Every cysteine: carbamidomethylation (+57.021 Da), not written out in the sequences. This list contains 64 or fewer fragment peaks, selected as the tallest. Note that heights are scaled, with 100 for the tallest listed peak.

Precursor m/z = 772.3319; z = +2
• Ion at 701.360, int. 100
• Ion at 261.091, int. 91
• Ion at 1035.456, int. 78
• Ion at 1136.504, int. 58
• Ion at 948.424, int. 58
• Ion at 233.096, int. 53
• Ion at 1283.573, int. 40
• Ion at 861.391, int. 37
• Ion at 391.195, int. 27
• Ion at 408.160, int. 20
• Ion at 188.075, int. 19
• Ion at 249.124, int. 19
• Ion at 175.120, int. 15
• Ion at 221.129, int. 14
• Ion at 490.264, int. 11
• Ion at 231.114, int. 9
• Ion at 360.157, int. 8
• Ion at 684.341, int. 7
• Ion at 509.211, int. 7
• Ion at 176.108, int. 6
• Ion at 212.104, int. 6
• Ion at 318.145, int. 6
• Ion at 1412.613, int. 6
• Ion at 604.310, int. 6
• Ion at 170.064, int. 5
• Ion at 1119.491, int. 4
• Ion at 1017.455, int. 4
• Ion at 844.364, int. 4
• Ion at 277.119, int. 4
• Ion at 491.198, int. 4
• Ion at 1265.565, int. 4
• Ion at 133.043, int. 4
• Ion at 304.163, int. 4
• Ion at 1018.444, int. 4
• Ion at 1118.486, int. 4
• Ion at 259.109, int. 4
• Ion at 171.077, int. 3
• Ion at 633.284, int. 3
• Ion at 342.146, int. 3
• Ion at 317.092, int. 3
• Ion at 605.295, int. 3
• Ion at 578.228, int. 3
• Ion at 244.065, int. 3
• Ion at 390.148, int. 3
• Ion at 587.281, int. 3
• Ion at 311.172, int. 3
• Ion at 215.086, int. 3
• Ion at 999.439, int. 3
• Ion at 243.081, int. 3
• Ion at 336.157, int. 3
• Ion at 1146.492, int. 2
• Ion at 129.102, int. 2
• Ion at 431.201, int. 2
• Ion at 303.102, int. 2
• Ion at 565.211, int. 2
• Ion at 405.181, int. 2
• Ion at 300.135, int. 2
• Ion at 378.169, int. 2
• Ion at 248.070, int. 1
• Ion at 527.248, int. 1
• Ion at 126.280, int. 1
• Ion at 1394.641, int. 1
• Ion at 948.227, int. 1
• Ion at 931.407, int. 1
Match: MEFTSSCPNVSER (confidence 0.99)
Mods: only the fixed ones; Elemental formula: C62H98N18O24S2; Bonds covered: 12 of 12; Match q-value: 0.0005; Taxon: Homo sapiens; Observed mass: 1542.649 Da; Residues whose order the peaks leave open: none
Explained peaks:
ion	m/z
y1+ +R	175.120
y2+ +E	304.163
y3+ +S	391.195
y4+ +V	490.264
y5+ +N	604.310
y6+ +P	701.360
y7+ +C	861.391
y7++	431.201
y8+ +S	948.424
y9+ +S	1035.456
y10+ +T	1136.504
y11+ +F	1283.573
y12+ +E	1412.613
b2+ +ME	261.091
b3+ +F	408.160
b4+ +T	509.211
y5-NH3+	587.281
y7-NH3+	844.364
y9-H2O+	1017.455
y10-H2O+	1118.486
y11-H2O+	1265.565
y11-H2O++	633.284
b2-H2O+	243.081
b3-H2O+	390.148
b4-H2O+	491.198
b5-H2O+	578.228
a2+	233.096
int. PN	212.104
int. FT-CO	221.129
int. FT-H2O	231.114
int. SC	248.070
int. FT	249.124
int. EF-H2O	259.109
int. EF	277.119
int. PNV	311.172
int. FTS-H2O	318.145
int. FTS	336.157
int. EFT-H2O	360.157
int. EFT	378.169
int. PNVSE	527.248
immonium C(cam)	133.043
y10-H2O+ M+1	1119.491

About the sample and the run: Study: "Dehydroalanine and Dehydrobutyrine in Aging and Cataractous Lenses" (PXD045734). The sample was prepared from Homo sapiens. Conditions of this sample: material: lens fiber cells; extract: urea-insoluble fraction. Digestion protease: trypsin. Peptides were fragmented with HCD and the spectra were recorded on Q Exactive.